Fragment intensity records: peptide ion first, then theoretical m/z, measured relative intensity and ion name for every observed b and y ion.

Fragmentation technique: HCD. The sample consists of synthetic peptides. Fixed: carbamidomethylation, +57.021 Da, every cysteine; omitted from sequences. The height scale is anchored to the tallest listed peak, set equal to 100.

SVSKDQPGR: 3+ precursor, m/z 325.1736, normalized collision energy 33
165.10 <4.0> "y(3)++"
175.12 <39.0> "y(1)"
187.11 <13.0> "b(2)"
232.14 <14.0> "y(2)"
329.19 <70.0> "y(3)"
350.69 <7.0> "y(6)++"
394.21 <10.0> "y(7)++"
457.25 <64.0> "y(4)"
572.28 <100.0> "y(5)"
700.37 <3.0> "y(6)"
787.41 <4.0> "y(7)"

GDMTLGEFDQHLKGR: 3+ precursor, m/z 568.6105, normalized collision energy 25
173.06 <2.0> "b(2)"
232.14 <2.0> "y(2)"
304.10 <4.0> "b(3)"
360.24 <2.0> "y(3)"
369.72 <2.0> "y(6)++"
405.14 <8.0> "b(4)"
427.24 <2.0> "y(7)++"
473.32 <1.0> "y(4)"
500.77 <9.0> "y(8)++"
518.23 <3.0> "b(5)"
565.29 <8.0> "y(9)++"
593.80 <100.0> "y(10)++"
610.38 <1.0> "y(5)"
650.34 <53.0> "y(11)++"
700.87 <40.0> "y(12)++"
738.44 <2.0> "y(6)"
766.39 <8.0> "y(13)++"
853.46 <1.0> "y(7)"

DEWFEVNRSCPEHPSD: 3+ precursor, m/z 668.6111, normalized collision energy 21
245.08 <30.0> "b(2)"
318.13 <7.0> "y(3)"
341.15 <2.0> "y(6)++"
431.16 <24.0> "b(3)"
455.19 <1.0> "y(4)"
538.74 <3.0> "b(8)++"
542.73 <3.0> "y(9)++"
578.22 <6.0> "b(4)"
582.26 <3.0> "b(9)++"
599.75 <15.0> "y(10)++"
649.28 <23.0> "y(11)++"
662.27 <3.0> "b(10)++"
681.28 <12.0> "y(6)"
707.27 <4.0> "b(5)"
713.80 <55.0> "y(12)++"
787.34 <100.0> "y(13)++"
806.34 <2.0> "b(6)"
841.31 <1.0> "y(7)"
843.85 <1.0> "b(13)++"
880.38 <68.0> "y(14)++"
928.35 <2.0> "y(8)"

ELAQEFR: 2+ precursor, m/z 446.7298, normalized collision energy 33
175.12 <19.0> "y(1)"
243.13 <9.0> "b(2)"
290.15 <3.0> "y(4)++"
322.19 <42.0> "y(2)"
325.67 <1.0> "y(5)++"
451.23 <41.0> "y(3)"
579.29 <44.0> "y(4)"
650.33 <100.0> "y(5)"
763.41 <5.0> "y(6)"

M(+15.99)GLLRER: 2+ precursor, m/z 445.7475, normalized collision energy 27
175.12 <100.0> "y(1)"
205.06 <18.5> "b(2)"
287.18 <11.1> "y(4)++"
304.16 <18.5> "y(2)"
318.15 <25.9> "b(3)"
343.72 <7.4> "y(5)++"
372.23 <7.4> "y(6)++"
460.26 <7.4> "y(3)"
573.35 <11.1> "y(4)"
587.33 <7.4> "b(5)"
716.38 <51.9> "b(6)"

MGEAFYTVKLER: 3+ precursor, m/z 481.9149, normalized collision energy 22
189.07 <8.0> "b(2)"
318.11 <3.0> "b(3)"
373.23 <1.0> "y(6)++"
417.25 <1.0> "y(3)"
454.76 <3.0> "y(7)++"
528.30 <8.0> "y(8)++"
545.34 <2.0> "y(4)"
563.82 <19.0> "y(9)++"
628.34 <20.0> "y(10)++"
656.85 <100.0> "y(11)++"
745.46 <2.0> "y(6)"
908.52 <1.0> "y(7)"

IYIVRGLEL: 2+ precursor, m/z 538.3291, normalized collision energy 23
132.10 <10.0> "y(1)"
261.14 <5.0> "y(2)"
277.15 <53.0> "b(2)"
390.24 <8.0> "b(3)"
400.26 <4.0> "y(7)++"
431.25 <2.0> "y(4)"
472.78 <14.0> "b(8)++"
481.79 <3.0> "y(8)++"
489.31 <1.0> "b(4)"
587.35 <8.0> "y(5)"
645.41 <5.0> "b(5)"
686.42 <29.0> "y(6)"
702.43 <1.0> "b(6)"
799.50 <100.0> "y(7)"
815.51 <15.0> "b(7)"
944.56 <17.0> "b(8)"
962.57 <24.0> "y(8)"

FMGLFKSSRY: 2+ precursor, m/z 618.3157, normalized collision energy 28
182.08 <4.0> "y(1)"
279.12 <19.0> "b(2)"
320.67 <2.0> "y(5)++"
336.14 <50.0> "b(3)"
394.21 <6.0> "y(6)++"
425.21 <6.0> "y(3)"
449.22 <15.0> "b(4)"
450.75 <9.0> "y(7)++"
479.26 <93.0> "y(8)++"
512.25 <39.0> "y(4)"
527.78 <13.0> "b(9)++"
544.78 <55.0> "y(9)++"
596.29 <5.0> "b(5)"
640.34 <49.0> "y(5)"
724.39 <2.0> "b(6)"
787.41 <94.0> "y(6)"
811.42 <3.0> "b(7)"
900.49 <12.0> "y(7)"
957.52 <100.0> "y(8)"
1088.56 <10.0> "y(9)"

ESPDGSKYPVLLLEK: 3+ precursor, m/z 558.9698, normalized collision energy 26
147.11 <5.0> "y(1)"
217.08 <17.5> "b(2)"
276.16 <7.5> "y(2)"
308.21 <7.5> "y(5)++"
389.24 <15.0> "y(3)"
406.27 <70.0> "y(7)++"
487.80 <10.0> "y(8)++"
502.32 <30.0> "y(4)"
551.85 <2.5> "y(9)++"
595.36 <5.0> "y(10)++"
615.41 <72.5> "y(5)"
623.87 <22.5> "y(11)++"
681.39 <27.5> "y(12)++"
714.48 <17.5> "y(6)"
729.91 <100.0> "y(13)++"
773.43 <7.5> "y(14)++"
811.53 <42.5> "y(7)"
974.59 <5.0> "y(8)"

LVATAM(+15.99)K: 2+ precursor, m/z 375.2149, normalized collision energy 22
147.11 <2.0> "y(1)"
213.16 <33.0> "b(2)"
284.20 <2.0> "b(3)"
294.15 <2.0> "y(2)"
318.67 <2.0> "y(6)++"
365.19 <3.0> "y(3)"
466.23 <7.0> "y(4)"
537.27 <100.0> "y(5)"
636.34 <13.0> "y(6)"

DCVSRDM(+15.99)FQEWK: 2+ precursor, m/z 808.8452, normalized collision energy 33
147.11 <48.3> "y(1)"
276.06 <36.2> "b(2)"
333.19 <100.0> "y(2)"
375.13 <8.6> "b(3)"
440.67 <1.7> "b(7)++"
462.17 <3.4> "b(4)"
462.23 <17.2> "y(3)"
578.23 <5.2> "b(9)++"
590.29 <8.6> "y(4)"
618.27 <12.1> "b(5)"
621.78 <3.4> "y(9)++"
642.75 <5.2> "b(10)++"
671.32 <5.2> "y(10)++"
733.29 <20.7> "b(6)"
737.36 <5.2> "y(5)"
751.33 <20.7> "y(11)++"
880.33 <13.8> "b(7)"
884.40 <5.2> "y(6)"
999.42 <10.3> "y(7)"
1027.40 <17.2> "b(8)"
1155.46 <20.7> "b(9)"
1242.56 <6.9> "y(9)"
1284.50 <68.9> "b(10)"
1470.58 <10.3> "b(11)"

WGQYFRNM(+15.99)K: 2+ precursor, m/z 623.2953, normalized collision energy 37
147.11 <29.0> "y(1)"
244.11 <93.6> "b(2)"
294.15 <16.1> "y(2)"
356.18 <3.2> "y(5)++"
372.17 <70.9> "b(3)"
408.19 <16.1> "y(3)"
437.72 <19.4> "y(6)++"
501.74 <6.5> "y(7)++"
530.26 <35.5> "y(8)++"
535.23 <6.5> "b(4)"
564.29 <32.3> "y(4)"
711.36 <74.2> "y(5)"
838.40 <9.7> "b(6)"
874.42 <100.0> "y(6)"
952.44 <25.8> "b(7)"
1002.48 <32.3> "y(7)"
1059.50 <100.0> "y(8)"